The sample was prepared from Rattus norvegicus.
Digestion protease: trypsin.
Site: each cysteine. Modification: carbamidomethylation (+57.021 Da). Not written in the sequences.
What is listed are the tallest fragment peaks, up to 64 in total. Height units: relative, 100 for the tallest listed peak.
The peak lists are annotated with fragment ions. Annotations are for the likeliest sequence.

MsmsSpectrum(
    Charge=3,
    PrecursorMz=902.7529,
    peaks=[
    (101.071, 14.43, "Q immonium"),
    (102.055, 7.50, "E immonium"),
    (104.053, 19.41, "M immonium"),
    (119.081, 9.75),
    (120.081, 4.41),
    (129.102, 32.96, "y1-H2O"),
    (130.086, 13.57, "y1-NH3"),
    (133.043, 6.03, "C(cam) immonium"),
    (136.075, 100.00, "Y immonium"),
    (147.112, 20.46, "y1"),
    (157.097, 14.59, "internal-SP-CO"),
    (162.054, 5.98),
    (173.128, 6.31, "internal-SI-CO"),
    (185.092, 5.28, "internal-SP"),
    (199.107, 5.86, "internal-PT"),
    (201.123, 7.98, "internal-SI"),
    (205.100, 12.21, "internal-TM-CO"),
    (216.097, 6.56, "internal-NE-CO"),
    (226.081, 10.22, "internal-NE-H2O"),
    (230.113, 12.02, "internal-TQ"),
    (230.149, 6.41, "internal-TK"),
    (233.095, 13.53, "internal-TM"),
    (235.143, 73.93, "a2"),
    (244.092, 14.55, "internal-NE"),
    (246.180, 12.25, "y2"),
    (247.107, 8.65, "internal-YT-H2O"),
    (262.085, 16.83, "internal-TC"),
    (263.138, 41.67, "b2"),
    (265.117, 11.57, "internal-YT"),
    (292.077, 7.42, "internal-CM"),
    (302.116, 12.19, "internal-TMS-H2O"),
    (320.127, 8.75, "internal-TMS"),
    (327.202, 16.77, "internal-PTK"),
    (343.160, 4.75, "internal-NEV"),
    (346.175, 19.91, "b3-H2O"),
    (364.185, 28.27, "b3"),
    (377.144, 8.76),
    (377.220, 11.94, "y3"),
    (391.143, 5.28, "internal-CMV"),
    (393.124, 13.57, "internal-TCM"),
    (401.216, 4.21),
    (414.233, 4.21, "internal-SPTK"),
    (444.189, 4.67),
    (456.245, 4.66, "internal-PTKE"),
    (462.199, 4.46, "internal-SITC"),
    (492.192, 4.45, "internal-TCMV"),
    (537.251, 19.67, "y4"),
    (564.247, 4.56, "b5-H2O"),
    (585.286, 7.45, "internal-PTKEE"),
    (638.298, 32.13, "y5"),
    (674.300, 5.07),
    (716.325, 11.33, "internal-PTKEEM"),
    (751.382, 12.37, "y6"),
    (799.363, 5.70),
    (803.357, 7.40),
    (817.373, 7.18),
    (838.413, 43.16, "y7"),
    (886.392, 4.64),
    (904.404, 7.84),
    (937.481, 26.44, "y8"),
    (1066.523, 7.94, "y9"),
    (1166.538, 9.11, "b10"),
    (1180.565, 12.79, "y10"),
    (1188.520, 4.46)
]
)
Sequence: VYTMSPTKEEMTQNEVSITCMVK
Confidence: almost certain
Also possible: none
Mass error: -1.9 ppm
Share of listed intensity explained: 91%
Cleavages seen: 13 of 22
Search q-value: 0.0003
Cleavage: one end was not made by the enzyme
Order not fixed by the main ion series: V1-Y2, M4-E10, M11-Q13